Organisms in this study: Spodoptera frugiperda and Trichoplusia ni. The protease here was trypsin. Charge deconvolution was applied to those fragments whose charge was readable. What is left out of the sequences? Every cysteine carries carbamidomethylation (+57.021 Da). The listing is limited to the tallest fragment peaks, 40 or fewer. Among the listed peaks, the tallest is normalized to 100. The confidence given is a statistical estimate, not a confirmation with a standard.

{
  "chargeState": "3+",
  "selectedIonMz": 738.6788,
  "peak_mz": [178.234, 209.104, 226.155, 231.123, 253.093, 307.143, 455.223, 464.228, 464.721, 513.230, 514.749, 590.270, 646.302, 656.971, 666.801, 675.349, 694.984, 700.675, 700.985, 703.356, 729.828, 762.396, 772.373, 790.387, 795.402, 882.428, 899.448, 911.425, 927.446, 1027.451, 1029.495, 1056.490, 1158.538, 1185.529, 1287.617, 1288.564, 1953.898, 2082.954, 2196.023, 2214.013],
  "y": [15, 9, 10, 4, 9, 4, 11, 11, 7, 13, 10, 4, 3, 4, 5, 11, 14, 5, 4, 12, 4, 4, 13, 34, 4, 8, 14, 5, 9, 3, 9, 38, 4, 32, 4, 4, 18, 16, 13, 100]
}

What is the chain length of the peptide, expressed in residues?
Number of residues: 19.

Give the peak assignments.
mz,ion
226.155,PK internal
253.093,HD internal
455.223,b8-H2O++
464.228,b8++
513.230,y4
590.270,b5
666.801,b11++
703.356,b6
729.828,b13-H2O++
762.396,a7
772.373,b7-H2O
790.387,b7
795.402,y7
882.428,y8
899.448,a8
911.425,b16-NH3++
927.446,b8
1029.495,y9
1056.490,b9
1158.538,y10
1185.529,b10
1953.898,b17
2082.954,b18

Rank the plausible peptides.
{"DRNGFISHEEFSGPKHDEL": "secure"}

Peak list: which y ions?
y4, y7, y8, y9 and y10.